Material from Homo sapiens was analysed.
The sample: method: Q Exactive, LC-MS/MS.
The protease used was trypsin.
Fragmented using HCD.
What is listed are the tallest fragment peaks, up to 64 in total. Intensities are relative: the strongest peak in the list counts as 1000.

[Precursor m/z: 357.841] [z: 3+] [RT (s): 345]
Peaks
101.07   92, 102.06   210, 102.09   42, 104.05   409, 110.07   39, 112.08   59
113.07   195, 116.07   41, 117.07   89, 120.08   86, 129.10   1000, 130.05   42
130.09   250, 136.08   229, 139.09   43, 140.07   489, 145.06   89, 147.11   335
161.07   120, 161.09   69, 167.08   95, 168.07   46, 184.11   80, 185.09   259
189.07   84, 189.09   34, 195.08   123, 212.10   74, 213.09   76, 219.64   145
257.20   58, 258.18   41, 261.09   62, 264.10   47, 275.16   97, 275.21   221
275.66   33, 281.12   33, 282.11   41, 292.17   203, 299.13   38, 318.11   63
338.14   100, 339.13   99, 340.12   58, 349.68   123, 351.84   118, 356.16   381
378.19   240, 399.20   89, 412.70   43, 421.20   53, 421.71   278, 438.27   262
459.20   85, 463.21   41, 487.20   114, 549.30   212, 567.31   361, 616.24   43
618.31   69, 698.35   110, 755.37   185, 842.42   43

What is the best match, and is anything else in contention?
  QTSGMEYKK: good, 90%

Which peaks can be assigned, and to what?
129.10 is y1-H2O, 104.05 is Imm-M, 356.16 is b4-H2O, 567.31 is y4, 147.11 is y1, 421.71 is y7++, 438.27 is y3, 130.09 is y1-NH3, 378.19 is y6++, 136.08 is Imm-Y, 275.21 is y2, 549.30 is y4-H2O, 102.06 is Imm-E, 292.17 is int. YK, 755.37 is y6, 219.64 is y3++, 349.68 is y5++, 161.07 is int. GM-CO, 351.84 is precursor-H2O+++, 487.20 is b5-H2O, 698.35 is y5, 275.16 is y4-H2O++, 101.07 is a1, 117.07 is int. SG-CO, 145.06 is int. SG, 189.07 is int. GM, 213.09 is b2-NH3, 212.10 is b2-H2O, 161.09 is int. TS-CO, 318.11 is int. GME, 261.09 is int. ME, 257.20 is y2-H2O, 616.24 is b6-H2O, 412.70 is y7-H2O++, 258.18 is y2-NH3, 463.21 is b8++, 299.13 is b3-H2O, 189.09 is int. TS

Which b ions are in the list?
b8.

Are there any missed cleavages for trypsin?
No cut occurred after K8, so the count is 1.